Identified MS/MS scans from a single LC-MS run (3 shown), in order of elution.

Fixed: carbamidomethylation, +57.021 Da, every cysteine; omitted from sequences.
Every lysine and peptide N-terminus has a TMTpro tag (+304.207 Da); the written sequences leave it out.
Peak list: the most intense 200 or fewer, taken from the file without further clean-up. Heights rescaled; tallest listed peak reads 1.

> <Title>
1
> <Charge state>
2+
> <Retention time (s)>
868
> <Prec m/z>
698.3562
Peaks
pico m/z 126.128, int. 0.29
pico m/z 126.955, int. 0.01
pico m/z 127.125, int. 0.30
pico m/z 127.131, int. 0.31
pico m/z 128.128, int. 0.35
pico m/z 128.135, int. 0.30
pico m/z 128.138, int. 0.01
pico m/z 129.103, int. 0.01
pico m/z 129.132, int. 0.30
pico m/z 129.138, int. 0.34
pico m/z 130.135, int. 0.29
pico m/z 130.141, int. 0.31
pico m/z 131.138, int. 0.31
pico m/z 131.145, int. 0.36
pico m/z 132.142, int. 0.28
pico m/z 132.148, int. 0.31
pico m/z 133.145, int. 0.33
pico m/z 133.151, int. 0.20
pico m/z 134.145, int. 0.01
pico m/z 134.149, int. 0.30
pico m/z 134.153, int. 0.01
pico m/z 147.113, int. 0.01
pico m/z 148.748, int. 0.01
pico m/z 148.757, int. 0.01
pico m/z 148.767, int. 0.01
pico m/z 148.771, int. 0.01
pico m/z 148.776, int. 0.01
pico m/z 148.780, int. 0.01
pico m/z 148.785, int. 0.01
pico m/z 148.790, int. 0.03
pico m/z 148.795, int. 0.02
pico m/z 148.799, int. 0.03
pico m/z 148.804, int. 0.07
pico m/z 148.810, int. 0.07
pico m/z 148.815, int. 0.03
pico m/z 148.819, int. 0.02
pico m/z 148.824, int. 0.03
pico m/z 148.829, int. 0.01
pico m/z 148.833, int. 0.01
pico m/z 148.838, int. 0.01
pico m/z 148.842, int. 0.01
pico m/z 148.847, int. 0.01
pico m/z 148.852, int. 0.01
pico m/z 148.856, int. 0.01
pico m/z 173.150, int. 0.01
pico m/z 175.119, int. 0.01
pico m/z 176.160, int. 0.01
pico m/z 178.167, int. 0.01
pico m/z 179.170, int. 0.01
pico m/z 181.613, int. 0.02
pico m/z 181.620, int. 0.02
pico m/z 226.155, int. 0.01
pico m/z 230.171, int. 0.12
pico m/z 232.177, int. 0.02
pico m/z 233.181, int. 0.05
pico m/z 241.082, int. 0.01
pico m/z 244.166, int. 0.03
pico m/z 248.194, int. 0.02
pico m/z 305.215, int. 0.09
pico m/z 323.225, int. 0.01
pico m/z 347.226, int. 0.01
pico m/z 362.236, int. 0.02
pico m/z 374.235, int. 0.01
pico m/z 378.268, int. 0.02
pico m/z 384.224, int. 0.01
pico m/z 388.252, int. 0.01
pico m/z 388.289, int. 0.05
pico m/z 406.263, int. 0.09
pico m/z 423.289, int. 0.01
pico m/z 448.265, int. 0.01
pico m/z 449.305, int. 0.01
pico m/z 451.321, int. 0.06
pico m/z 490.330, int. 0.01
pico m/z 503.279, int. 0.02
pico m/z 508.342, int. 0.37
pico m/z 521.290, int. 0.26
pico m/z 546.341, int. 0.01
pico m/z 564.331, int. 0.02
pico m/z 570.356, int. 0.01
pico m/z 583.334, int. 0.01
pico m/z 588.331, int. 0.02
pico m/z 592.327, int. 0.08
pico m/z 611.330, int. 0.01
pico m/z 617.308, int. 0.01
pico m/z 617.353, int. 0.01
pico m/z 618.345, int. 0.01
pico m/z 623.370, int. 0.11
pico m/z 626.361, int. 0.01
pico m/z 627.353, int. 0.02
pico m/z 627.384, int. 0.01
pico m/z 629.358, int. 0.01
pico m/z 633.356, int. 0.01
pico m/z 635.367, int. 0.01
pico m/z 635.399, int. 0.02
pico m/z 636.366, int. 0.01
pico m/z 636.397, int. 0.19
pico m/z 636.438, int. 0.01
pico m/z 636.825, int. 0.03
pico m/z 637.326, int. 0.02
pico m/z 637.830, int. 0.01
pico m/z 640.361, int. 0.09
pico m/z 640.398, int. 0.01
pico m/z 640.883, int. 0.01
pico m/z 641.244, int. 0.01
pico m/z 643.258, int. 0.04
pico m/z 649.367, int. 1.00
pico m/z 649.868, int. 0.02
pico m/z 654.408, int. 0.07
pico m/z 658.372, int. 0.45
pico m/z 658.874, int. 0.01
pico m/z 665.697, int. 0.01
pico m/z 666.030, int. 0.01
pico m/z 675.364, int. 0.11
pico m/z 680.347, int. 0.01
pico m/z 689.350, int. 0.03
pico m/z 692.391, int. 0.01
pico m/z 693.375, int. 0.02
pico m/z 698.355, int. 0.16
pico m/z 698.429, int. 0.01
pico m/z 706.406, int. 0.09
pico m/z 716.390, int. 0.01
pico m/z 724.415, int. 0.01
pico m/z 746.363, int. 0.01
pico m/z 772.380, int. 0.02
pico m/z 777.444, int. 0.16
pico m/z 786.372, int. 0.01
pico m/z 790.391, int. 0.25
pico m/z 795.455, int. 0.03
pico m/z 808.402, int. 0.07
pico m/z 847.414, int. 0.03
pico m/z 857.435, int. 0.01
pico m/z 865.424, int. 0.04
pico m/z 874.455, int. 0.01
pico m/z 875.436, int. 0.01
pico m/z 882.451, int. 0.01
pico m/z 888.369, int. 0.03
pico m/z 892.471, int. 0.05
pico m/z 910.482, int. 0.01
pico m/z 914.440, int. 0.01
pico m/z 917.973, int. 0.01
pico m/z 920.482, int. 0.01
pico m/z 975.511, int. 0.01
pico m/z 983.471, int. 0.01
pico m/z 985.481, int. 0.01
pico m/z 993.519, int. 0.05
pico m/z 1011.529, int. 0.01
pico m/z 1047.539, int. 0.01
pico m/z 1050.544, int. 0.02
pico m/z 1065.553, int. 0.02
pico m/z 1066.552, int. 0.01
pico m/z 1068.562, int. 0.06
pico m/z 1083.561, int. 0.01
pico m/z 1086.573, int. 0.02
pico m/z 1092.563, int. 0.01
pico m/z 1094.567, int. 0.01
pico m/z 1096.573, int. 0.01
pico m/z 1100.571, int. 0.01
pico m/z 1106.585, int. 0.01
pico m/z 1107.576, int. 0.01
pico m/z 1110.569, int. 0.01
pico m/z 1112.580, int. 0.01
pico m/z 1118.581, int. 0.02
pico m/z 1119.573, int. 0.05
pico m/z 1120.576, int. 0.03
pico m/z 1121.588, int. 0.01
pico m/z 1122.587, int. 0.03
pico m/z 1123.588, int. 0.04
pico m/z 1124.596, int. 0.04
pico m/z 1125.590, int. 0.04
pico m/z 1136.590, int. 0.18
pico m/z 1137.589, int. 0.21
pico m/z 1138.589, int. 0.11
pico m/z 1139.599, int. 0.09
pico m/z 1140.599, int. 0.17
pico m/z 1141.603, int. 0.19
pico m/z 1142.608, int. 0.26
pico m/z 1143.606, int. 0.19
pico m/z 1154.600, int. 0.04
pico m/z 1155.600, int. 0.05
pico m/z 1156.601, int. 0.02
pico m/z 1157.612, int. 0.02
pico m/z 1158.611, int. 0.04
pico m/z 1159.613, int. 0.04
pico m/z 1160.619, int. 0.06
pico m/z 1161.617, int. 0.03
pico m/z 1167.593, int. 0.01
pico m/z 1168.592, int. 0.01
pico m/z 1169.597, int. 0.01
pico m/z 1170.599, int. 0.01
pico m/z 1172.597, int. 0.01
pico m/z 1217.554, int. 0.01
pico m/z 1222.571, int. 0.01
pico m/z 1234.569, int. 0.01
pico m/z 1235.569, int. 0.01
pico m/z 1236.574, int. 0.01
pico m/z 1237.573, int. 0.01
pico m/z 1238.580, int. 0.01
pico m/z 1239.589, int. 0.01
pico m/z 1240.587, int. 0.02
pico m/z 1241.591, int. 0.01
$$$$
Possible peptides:
#1 TDAT(+79.97)DGK (prob. 99%)
Annotated peaks:
- 451.321: y1
- 508.342: y2
- 623.370: y3
- 406.263: b1
- 521.290: b2
- 592.327: b3
- 888.369: b5
- 490.330: y2-18
- 706.406: y4-98
- 786.372: y4-18
- 777.444: y5-98
- 892.471: y6-98
- 503.279: b2-18
- 675.364: b4-98
- 790.391: b5-98
- 847.414: b6-98
- 378.268: a1
- 564.331: a3
- 649.367: precursor-98^2
- 689.350: precursor-18^2
- 698.355: precursor^2
- 305.215: intact tag
- 126.128: tag reporter
- 127.125: tag reporter
- 127.131: tag reporter
- 128.128: tag reporter
- 128.135: tag reporter
- 128.138: tag reporter
- 129.132: tag reporter
- 129.138: tag reporter
- 130.135: tag reporter
- 130.141: tag reporter
- 131.138: tag reporter
- 131.145: tag reporter
- 132.142: tag reporter
- 132.148: tag reporter
- 133.145: tag reporter
- 133.151: tag reporter
- 134.145: tag reporter
- 134.149: tag reporter
- 134.153: tag reporter
- 649.868: precursor-98^2 13C

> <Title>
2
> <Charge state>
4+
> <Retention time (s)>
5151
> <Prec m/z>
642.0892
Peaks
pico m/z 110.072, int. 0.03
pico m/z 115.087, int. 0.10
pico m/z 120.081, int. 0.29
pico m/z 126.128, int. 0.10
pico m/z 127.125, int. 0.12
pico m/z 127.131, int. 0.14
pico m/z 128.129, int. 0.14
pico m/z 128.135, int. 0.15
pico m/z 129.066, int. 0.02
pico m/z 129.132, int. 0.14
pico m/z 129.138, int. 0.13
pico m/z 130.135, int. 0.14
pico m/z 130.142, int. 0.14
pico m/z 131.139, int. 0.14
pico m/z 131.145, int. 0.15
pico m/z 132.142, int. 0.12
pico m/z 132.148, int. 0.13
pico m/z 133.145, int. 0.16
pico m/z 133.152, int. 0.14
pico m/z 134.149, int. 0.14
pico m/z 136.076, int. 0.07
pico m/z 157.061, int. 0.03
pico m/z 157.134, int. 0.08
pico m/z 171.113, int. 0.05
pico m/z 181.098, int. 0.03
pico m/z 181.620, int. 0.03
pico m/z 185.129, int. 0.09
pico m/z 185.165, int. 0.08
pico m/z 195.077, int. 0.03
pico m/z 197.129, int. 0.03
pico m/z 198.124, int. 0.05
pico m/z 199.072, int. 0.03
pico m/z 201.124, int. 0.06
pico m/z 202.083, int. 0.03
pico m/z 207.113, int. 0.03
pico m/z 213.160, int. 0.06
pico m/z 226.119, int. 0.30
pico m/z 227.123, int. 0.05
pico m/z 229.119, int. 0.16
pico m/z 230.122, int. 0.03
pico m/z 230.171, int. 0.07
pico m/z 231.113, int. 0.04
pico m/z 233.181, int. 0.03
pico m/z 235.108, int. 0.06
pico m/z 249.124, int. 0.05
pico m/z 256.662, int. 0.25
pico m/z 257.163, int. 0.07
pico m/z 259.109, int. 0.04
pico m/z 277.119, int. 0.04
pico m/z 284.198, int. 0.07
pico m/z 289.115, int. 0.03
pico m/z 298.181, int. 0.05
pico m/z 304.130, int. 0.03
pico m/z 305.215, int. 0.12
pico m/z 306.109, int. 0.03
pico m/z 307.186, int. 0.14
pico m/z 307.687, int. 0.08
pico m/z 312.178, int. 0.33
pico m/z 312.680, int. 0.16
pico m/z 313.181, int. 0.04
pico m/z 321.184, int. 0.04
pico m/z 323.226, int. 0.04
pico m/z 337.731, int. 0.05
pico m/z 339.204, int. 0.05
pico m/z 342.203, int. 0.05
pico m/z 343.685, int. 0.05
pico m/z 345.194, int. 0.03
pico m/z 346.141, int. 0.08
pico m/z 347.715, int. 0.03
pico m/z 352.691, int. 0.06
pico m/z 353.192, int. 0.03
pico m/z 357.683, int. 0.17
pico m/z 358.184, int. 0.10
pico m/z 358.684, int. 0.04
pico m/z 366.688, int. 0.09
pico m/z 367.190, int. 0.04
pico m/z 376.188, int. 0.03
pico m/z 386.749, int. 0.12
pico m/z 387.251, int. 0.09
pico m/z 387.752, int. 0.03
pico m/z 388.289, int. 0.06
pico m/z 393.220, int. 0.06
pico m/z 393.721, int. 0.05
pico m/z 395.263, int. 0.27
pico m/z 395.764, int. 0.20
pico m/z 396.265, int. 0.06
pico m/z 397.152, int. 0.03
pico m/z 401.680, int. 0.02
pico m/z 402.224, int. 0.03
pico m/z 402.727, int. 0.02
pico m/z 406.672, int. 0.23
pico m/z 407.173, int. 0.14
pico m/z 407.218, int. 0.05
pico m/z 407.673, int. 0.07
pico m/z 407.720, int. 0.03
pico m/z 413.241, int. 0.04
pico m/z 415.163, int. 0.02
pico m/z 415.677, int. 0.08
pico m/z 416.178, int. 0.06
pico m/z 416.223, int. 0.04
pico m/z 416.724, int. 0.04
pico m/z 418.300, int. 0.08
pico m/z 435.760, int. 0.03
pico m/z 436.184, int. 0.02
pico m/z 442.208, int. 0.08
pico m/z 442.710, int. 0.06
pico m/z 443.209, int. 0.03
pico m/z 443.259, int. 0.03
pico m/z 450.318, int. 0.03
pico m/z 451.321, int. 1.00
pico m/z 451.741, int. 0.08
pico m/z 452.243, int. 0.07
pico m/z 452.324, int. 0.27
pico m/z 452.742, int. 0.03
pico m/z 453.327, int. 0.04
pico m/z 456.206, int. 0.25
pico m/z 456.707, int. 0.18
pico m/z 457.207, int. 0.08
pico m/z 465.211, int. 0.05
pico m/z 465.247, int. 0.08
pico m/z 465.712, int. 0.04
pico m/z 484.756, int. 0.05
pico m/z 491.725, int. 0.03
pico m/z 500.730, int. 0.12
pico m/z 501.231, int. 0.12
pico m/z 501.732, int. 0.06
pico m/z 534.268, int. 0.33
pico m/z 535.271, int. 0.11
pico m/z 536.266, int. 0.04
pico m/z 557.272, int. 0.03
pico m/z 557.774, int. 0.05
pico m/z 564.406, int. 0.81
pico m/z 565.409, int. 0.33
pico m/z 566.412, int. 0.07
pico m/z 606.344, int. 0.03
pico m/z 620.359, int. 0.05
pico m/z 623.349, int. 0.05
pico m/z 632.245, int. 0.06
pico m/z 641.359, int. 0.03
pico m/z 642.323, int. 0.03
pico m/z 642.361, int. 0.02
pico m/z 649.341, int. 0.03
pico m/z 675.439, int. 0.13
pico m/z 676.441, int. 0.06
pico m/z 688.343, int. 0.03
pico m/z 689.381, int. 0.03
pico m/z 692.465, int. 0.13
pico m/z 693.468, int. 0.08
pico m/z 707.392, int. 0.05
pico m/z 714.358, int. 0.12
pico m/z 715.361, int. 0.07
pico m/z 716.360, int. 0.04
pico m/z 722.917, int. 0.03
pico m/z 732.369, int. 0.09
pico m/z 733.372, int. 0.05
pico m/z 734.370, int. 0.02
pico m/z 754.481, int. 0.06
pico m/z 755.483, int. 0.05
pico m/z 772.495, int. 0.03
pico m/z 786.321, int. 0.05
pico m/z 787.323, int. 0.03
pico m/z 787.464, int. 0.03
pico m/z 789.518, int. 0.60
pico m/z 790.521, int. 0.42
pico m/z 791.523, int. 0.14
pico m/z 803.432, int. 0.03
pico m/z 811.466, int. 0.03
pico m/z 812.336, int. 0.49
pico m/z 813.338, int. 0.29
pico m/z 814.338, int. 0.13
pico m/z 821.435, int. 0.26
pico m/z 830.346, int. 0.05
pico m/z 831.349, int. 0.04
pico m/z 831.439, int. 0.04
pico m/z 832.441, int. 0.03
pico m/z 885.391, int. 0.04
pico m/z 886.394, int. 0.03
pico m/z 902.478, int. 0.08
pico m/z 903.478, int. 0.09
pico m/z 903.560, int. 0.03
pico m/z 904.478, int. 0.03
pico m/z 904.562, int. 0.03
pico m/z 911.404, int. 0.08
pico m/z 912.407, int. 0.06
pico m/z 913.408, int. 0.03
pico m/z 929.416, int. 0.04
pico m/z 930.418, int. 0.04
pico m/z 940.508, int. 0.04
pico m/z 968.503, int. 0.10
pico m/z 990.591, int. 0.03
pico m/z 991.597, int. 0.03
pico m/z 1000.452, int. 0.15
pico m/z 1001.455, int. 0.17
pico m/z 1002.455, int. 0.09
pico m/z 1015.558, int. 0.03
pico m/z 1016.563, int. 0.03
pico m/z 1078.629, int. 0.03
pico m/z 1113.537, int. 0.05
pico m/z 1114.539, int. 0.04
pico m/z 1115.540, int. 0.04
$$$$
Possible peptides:
#1 CS(+79.97)PTVALVEFSSNPQLK (prob. 99%)
Annotated peaks:
- 451.321: y1
- 564.406: y2
- 692.465: y3
- 789.518: y4
- 395.263: y4^2
- 903.560: y5
- 990.591: y6
- 465.247: b1
- 632.245: b2
- 830.346: b4
- 929.416: b5
- 1000.452: b6
- 1113.537: b7
- 675.439: y3-17
- 772.495: y4-17
- 386.749: y4-17^2
- 534.268: b2-98
- 732.369: b4-98
- 812.336: b4-18
- 831.439: b5-98
- 911.404: b5-18
- 902.478: b6-98
- 1015.558: b7-98
- 157.134: internal-AL-28
- 171.113: internal-VA
- 185.129: internal-AL
- 185.165: internal-LV-28
- 198.124: internal-PQ-28
- 201.124: internal-TV
- 202.083: internal-SN
- 207.113: internal-FS-28
- 213.160: internal-LV
- 226.119: internal-PQ
- 229.119: internal-VE
- 235.108: internal-FS
- 249.124: internal-EF-28
- 259.109: internal-EF-18
- 277.119: internal-EF
- 284.198: internal-VAL
- 289.115: internal-SSN
- 339.204: internal-PQL
- 342.203: internal-LVE
- 376.188: internal-VEF
- 413.241: internal-ALVE
- 436.184: internal-FSSN
- 120.081: imm. F
- 305.215: intact tag
- 126.128: tag reporter
- 127.125: tag reporter
- 127.131: tag reporter
- 128.129: tag reporter
- 128.135: tag reporter
- 129.132: tag reporter
- 129.138: tag reporter
- 130.135: tag reporter
- 130.142: tag reporter
- 131.139: tag reporter
- 131.145: tag reporter
- 132.142: tag reporter
- 132.148: tag reporter
- 133.145: tag reporter
- 133.152: tag reporter
- 134.149: tag reporter
- 227.123: internal-PQ 13C
- 230.122: internal-VE 13C
- 387.251: y4-17^2 13C
- 387.752: y4-17^2 13C2
- 395.764: y4^2 13C
- 396.265: y4^2 13C2
- 452.324: y1 13C
- 453.327: y1 13C2
- 535.271: b2-98 13C
- 565.409: y2 13C
- 566.412: y2 13C2
- 676.441: y3-17 13C
- 693.468: y3 13C
- 733.372: b4-98 13C
- 734.370: b4-98 13C2
- 790.521: y4 13C
- 791.523: y4 13C2
- 813.338: b4-18 13C
- 814.338: b4-18 13C2
- 831.349: b4 13C
- 832.441: b5-98 13C
- 903.478: b6-98 13C
- 904.478: b6-98 13C2
- 904.562: y5 13C
- 912.407: b5-18 13C
- 913.408: b5-18 13C2
- 930.418: b5 13C
- 991.597: y6 13C
- 1001.455: b6 13C
- 1002.455: b6 13C2
- 1016.563: b7-98 13C
- 1114.539: b7 13C
- 1115.540: b7 13C2

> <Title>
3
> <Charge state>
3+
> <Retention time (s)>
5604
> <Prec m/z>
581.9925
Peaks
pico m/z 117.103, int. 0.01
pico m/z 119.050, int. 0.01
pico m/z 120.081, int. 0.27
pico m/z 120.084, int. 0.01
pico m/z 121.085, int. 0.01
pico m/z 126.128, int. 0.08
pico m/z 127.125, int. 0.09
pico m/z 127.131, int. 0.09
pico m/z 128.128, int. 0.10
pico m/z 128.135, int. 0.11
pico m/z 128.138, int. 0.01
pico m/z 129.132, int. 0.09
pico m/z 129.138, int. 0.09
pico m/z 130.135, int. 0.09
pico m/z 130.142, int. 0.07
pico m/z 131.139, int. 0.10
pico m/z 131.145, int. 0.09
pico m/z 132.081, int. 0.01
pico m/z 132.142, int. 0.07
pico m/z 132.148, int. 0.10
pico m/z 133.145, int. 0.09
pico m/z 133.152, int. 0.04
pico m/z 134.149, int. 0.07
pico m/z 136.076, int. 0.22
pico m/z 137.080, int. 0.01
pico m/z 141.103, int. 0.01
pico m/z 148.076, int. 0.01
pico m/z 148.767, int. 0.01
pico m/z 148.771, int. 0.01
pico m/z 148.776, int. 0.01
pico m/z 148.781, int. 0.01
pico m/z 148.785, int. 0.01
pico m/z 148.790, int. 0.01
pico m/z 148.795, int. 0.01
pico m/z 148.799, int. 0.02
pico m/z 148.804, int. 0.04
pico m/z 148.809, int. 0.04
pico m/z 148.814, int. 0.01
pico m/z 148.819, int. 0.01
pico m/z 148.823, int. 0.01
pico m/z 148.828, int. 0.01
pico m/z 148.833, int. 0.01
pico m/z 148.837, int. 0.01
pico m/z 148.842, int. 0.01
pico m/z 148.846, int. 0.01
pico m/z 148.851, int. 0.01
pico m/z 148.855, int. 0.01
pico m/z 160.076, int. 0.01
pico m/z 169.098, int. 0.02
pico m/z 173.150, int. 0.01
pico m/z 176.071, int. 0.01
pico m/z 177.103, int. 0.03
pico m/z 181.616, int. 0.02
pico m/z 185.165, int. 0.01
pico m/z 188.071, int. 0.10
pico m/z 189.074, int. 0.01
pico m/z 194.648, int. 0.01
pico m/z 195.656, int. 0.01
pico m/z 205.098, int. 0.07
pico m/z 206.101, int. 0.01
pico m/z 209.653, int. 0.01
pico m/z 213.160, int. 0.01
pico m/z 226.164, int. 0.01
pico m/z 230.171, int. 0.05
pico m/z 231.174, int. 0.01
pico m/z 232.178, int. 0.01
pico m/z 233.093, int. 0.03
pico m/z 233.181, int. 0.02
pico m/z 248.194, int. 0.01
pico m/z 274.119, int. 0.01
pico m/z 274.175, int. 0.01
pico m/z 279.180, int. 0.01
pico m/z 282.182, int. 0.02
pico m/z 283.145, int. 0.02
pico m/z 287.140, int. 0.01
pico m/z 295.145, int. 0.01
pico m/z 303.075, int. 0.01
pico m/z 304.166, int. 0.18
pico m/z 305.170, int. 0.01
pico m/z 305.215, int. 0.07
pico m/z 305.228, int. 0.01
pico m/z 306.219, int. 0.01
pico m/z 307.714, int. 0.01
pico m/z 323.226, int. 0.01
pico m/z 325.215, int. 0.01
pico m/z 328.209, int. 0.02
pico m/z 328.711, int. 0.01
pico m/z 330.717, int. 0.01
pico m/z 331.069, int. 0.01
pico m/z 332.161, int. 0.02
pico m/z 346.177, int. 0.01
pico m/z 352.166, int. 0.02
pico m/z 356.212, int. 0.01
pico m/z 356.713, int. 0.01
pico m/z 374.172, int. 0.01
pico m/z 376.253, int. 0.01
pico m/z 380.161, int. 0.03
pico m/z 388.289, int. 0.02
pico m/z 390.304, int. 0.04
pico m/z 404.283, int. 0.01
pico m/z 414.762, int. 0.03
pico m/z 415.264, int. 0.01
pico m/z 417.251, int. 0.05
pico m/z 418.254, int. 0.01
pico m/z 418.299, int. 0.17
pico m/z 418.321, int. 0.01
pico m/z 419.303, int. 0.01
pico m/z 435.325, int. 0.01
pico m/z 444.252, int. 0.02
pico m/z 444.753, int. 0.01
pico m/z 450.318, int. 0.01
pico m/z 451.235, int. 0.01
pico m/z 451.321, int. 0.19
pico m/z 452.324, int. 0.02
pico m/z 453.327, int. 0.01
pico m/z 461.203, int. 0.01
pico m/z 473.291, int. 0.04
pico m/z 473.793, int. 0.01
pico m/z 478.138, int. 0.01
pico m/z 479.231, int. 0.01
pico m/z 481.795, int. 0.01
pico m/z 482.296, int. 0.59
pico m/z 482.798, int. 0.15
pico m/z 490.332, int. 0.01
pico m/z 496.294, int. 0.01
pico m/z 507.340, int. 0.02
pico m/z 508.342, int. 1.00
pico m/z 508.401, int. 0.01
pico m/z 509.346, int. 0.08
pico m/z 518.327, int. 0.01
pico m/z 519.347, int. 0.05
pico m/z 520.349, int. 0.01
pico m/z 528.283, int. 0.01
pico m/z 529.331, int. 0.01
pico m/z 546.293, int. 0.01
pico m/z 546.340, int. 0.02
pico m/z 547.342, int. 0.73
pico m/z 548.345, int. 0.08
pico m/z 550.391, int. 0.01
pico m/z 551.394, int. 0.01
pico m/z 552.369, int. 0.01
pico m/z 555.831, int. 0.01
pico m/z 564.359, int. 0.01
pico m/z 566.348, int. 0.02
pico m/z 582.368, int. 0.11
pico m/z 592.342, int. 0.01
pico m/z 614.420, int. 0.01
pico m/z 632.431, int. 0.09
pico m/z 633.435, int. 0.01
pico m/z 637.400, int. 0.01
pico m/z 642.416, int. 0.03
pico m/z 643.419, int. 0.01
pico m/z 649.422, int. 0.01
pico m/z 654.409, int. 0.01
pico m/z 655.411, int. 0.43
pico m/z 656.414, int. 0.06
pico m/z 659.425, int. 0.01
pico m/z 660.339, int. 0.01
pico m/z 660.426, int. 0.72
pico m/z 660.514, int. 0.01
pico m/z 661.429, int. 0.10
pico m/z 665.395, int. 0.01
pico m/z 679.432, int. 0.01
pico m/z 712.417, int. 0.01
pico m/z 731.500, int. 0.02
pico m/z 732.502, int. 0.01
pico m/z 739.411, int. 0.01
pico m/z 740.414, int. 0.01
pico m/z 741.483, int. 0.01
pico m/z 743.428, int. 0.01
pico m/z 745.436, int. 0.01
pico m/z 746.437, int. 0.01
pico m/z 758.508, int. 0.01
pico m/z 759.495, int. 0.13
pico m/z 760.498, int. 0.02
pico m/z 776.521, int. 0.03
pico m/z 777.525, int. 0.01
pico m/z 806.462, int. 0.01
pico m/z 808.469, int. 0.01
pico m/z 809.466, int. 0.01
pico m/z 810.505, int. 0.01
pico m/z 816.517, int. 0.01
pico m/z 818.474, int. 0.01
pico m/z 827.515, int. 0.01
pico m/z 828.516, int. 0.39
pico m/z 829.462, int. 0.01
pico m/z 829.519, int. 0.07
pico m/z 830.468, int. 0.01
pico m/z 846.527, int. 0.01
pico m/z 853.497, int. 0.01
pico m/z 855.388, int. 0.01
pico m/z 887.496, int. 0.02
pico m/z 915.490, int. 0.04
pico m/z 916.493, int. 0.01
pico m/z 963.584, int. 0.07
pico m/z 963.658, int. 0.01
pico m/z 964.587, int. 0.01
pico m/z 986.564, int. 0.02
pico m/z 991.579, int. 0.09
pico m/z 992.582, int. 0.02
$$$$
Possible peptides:
#1 LELVS(+79.97)YFGK (prob. 99%)
Annotated peaks:
- 451.321: y1
- 226.164: y1^2
- 508.342: y2
- 655.411: y3
- 328.209: y3^2
- 818.474: y4
- 418.299: b1
- 547.342: b2
- 660.426: b3
- 759.495: b4
- 490.332: y2-18
- 637.400: y3-18
- 887.496: y5-98
- 444.252: y5-98^2
- 986.564: y6-98
- 529.331: b2-18
- 642.416: b3-18
- 741.483: b4-18
- 828.516: b5-98
- 991.579: b6-98
- 390.304: a1
- 519.347: a2
- 632.431: a3
- 731.500: a4
- 177.103: internal-FG-28
- 185.165: internal-LV-28
- 205.098: internal-FG
- 213.160: internal-LV
- 303.075: internal-S(+79.97)Y-28
- 331.069: internal-S(+79.97)Y
- 380.161: internal-LVS(+79.97)
- 478.138: internal-S(+79.97)YF
- 120.081: imm. F
- 136.076: imm. Y
- 305.215: intact tag
- 126.128: tag reporter
- 127.125: tag reporter
- 127.131: tag reporter
- 128.128: tag reporter
- 128.135: tag reporter
- 128.138: tag reporter
- 129.132: tag reporter
- 129.138: tag reporter
- 130.135: tag reporter
- 130.142: tag reporter
- 131.139: tag reporter
- 131.145: tag reporter
- 132.142: tag reporter
- 132.148: tag reporter
- 133.145: tag reporter
- 133.152: tag reporter
- 134.149: tag reporter
- 121.085: imm. F 13C
- 137.080: imm. Y 13C
- 206.101: internal-FG 13C
- 306.219: intact tag 13C
- 328.711: y3^2 13C
- 419.303: b1 13C
- 444.753: y5-98^2 13C
- 452.324: y1 13C
- 453.327: y1 13C2
- 509.346: y2 13C
- 520.349: a2 13C
- 548.345: b2 13C
- 633.435: a3 13C
- 643.419: b3-18 13C
- 656.414: y3 13C
- 661.429: b3 13C
- 732.502: a4 13C
- 760.498: b4 13C
- 829.519: b5-98 13C
- 992.582: b6-98 13C

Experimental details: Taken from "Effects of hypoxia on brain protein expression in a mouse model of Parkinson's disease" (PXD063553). Species sampled: Mus musculus. The study tests whether chronic continuous hypoxia (11% oxygen) prevents neurodegeneration in a mouse Parkinson's disease model made by intrastriatal injection of alpha-synuclein preformed fibrils, with alpha-synuclein monomer as the control. Substantia nigra proteomes and phosphoproteomes from four groups (monomer or fibril injection, each under normoxia or hypoxia) were quantified by TMTpro multiplexing. Recorded for this sample: strain: C57BL/6J; material: substantia nigra; extract: phosphopeptide enrichment (Fe-NTA); method: TMTpro multiplex, Orbitrap LC-MS/MS; mixed conditions: alpha-synuclein monomer or preformed fibril injection, normoxia (21% oxygen) or hypoxia (11% oxygen). Cleavage enzyme: trypsin. The technique used to fragment the peptides was HCD.